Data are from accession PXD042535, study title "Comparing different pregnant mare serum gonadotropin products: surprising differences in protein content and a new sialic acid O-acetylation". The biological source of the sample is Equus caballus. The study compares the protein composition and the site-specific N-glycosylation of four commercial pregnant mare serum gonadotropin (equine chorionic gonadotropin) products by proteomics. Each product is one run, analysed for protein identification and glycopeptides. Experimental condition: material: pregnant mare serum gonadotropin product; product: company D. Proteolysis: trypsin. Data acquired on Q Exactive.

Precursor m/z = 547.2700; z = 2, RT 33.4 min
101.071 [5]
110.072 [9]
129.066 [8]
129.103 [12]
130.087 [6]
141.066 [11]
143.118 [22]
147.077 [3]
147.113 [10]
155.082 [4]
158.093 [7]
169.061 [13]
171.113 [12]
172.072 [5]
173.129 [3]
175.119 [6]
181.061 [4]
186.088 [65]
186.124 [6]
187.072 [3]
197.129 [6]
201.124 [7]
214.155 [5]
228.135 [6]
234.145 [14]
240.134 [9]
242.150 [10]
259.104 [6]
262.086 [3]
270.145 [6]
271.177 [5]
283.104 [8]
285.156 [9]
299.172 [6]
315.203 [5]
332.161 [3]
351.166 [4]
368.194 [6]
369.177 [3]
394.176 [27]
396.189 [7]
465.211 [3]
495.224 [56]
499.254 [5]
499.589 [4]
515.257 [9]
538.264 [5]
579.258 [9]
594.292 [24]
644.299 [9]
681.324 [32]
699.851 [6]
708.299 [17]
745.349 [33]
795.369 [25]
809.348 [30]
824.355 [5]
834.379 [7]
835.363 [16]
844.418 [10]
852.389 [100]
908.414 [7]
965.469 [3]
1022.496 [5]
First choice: AGIGNSVTC(cam)SK
Confidence in the match: very high, 99%
Modifications: carbamidomethylation on C9
Precursor error: +1.9 ppm
Bond coverage: 10 of 10
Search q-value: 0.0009
Protein's organism: Equus caballus
Precursor neutral mass: 1092.525 Da
Specificity: one end was not made by the enzyme
Order taken from the database: none
Peak labels:
852.389,y_8
495.224,y_4
681.324,y_6
394.176,y_3
795.369,y_7
594.292,y_5
143.118,internal GI-CO
835.363,y_8-NH3
234.145,y_2
171.113,internal GI
129.103,y_1-H2O
147.113,y_1
242.150,b_3
285.156,internal IGN
129.066,b_2
201.124,internal VT
834.379,y_8-H2O
396.189,b_5-NH3
130.087,y_1-NH3
299.172,b_4
259.104,internal GNS
228.135,internal GIG
172.072,internal GN
538.264,parent-H2O 2+
101.071,a_2
1022.496,y_10
271.177,a_4
214.155,a_3
173.129,internal VT-CO
332.161,y_6-H2O 2+
262.086,internal TC(cam)
965.469,y_9